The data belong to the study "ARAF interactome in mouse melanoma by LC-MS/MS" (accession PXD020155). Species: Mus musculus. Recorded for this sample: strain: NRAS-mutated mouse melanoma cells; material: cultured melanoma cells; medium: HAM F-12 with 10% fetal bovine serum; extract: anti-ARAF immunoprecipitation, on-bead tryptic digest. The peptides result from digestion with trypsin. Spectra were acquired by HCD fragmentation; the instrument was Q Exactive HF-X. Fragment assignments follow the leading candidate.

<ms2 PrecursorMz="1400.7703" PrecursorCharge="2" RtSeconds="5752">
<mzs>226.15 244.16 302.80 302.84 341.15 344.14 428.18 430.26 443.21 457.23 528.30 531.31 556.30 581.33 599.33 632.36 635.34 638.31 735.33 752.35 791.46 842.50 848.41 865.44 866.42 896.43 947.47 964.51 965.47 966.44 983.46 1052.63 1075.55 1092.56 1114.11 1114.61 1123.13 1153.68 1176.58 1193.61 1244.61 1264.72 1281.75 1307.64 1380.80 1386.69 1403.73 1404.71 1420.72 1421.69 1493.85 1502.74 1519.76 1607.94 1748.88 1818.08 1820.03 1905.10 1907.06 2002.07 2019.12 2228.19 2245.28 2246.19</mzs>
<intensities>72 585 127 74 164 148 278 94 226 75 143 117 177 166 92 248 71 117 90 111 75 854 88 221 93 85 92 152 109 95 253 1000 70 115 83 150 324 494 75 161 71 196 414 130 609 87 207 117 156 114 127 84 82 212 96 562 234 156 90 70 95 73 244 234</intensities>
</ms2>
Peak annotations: 226.15 y2-H2O; 244.16 y2; 341.15 int(PEN); 344.14 int(LDD); 428.18 int(PENS); 430.26 y4; 443.21 b4; 457.23 int(LDDL); 528.30 a5; 531.31 y5; 556.30 b5; 599.33 int(PITTSV); 632.36 y6; 635.34 b6-H2O; 638.31 int(PENSPI); 842.50 y8; 896.43 b8; 965.47 b9-H2O; 966.44 b9-NH3; 983.46 b9; 1052.63 y10; 1114.11 y21-H2O 2+; 1114.61 y21-NH3 2+; 1123.13 y21 2+; 1153.68 y11; 1176.58 b11-NH3; 1193.61 b11; 1264.72 y12-NH3; 1281.75 y12; 1307.64 b12; 1380.80 y13; 1420.72 b13; 1607.94 y15; 1748.88 b16; 1818.08 y17; 1905.10 y18; 2019.12 y19; 2228.19 y21-NH3; 2245.28 y21
Match: VLDDLPENSPINIVQTPIPITTSVPK
P(correct): 0.99
Modifications: none; Calculated mass: 2799.5270 Da; Mass error: -0.3 ppm; Matched intensity: 76%; Protein match: Selenocysteine insertion sequence-binding protein 2-like (Secisbp2l, Q6A098); Position in protein: 416-441; Measured neutral mass: 2799.526 Da